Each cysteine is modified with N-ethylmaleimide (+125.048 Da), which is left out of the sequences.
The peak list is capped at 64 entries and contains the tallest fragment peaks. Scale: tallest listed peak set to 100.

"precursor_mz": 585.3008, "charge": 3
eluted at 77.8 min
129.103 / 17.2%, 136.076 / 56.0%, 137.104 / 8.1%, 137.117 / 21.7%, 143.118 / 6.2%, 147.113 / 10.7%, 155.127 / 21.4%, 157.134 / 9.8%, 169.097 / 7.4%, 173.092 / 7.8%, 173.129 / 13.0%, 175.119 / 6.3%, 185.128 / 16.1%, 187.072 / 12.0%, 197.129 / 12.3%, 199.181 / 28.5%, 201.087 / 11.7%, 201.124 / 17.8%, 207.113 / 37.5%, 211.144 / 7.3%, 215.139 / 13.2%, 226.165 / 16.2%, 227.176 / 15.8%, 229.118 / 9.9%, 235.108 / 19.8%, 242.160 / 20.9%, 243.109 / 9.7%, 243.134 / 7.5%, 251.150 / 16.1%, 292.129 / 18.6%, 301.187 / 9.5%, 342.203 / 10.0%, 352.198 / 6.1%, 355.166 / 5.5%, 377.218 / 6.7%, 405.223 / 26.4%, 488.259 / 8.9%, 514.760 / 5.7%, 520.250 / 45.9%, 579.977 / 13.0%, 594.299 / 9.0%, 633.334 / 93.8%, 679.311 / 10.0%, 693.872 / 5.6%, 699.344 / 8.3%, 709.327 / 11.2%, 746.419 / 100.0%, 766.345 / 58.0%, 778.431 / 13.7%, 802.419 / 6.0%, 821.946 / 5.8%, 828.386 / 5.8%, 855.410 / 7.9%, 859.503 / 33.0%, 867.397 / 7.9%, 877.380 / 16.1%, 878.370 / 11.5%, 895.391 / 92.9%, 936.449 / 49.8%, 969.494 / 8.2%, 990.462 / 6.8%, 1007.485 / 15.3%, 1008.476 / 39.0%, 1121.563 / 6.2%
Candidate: LHTQNDGEILLDYSK[+8.0142]
Certainty: high
Mass error: +1.8 ppm
Matched intensity: 67%
Protein: Glucose-6-phosphate isomerase (Pgi, P52029)
Residues: 48-62
Precursor neutral mass: 1752.881 Da
Peak assignments: Imm-Y at 136.076; y1-H2O at 137.117; y1 at 155.127; internal GE at 187.072; internal IL-CO at 199.181; internal LD-CO at 201.124; internal EI-CO at 215.139; internal IL at 227.176; internal LD at 229.118; y2 at 242.160; internal QN at 243.109; internal EI at 243.134; b2 at 251.150; internal LLD at 342.203; b3 at 352.198; b6++ at 355.166; y3 at 405.223; y4 at 520.250; b5 at 594.299; y5 at 633.334; b6 at 709.327; y6 at 746.419; b7 at 766.345; y7 at 859.503; a8 at 867.397; b8-H2O at 877.380; b8-NH3 at 878.370; b8 at 895.391; b9-H2O at 990.462; b9 at 1008.476; b10 at 1121.563

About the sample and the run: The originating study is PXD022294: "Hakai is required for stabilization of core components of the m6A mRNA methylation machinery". The sample was prepared from Drosophila melanogaster. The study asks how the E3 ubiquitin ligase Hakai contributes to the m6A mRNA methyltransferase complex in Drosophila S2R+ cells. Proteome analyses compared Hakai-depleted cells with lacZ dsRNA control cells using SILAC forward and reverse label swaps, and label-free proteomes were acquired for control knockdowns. Sample details: strain: S2R+; material: cells; silac mix: Hakai knockdown (heavy) vs lacZ control knockdown (light), forward. The digesting enzyme was trypsin. Fragmentation was carried out by HCD, with Q Exactive Plus as the instrument.